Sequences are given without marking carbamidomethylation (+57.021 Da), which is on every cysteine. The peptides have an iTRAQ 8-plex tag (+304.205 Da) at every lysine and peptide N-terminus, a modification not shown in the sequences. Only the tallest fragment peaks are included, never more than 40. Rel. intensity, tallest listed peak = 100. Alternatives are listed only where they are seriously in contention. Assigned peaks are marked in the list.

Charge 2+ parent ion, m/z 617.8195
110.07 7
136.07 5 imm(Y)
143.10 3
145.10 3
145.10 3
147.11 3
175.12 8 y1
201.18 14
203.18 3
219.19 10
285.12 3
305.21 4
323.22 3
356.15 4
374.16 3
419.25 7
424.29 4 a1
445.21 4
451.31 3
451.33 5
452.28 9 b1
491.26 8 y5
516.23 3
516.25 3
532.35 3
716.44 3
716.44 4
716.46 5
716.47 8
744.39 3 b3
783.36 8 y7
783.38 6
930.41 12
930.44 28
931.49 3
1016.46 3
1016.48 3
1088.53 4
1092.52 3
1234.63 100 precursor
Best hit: FYESASAR - 0.90
Formula: C48[13C]7H83N14[15N]O17 | Mass error: -4.2 ppm | Residues whose order the peaks leave open: Y2-E3, S4-A7

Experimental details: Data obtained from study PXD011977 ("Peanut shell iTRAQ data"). The specimen is from Arachis hypogaea. Proteins were cut into peptides with trypsin. Measured on TripleTOF 5600.